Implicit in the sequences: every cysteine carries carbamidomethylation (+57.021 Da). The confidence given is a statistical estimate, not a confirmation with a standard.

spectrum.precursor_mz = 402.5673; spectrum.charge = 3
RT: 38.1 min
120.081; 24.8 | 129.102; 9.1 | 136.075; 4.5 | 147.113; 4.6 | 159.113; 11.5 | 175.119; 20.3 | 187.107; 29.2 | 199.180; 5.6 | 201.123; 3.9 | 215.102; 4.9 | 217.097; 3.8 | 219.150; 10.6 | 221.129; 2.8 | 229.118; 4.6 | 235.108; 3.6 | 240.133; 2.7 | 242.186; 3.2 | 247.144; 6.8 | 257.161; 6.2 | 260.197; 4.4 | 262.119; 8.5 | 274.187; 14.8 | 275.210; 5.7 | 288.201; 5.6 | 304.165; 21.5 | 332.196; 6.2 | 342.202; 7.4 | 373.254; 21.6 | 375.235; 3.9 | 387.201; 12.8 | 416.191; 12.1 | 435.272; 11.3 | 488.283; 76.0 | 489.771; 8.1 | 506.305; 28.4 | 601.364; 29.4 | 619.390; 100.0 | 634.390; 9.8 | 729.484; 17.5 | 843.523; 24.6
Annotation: 175.119 [y_1 +R] | 274.187 [y_2 +V] | 373.254 [y_3 +V] | 488.283 [y_4 +D] | 601.364 [y_5 +L] | 247.144 [b_2 +VF] | 304.165 [b_3 +G] | 257.161 [y_2-NH3] | 219.150 [a_2] | 120.081 [immonium F]
ID: VFGVTTLDVVR
Match probability: 0.99
PTMs: none; Formula: C55H92N14O16; Source protein: Malate dehydrogenase (PPAR00522_LOCUS4260, A0A6U0UL10); Order taken from the database: V1-F2, V4-T6

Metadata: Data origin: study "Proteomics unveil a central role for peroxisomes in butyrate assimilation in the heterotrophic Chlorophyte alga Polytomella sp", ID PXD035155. The specimen is from Polytomella sp. SAG 198.80. For digestion, trypsin was used. Instrument used: Q Exactive HF.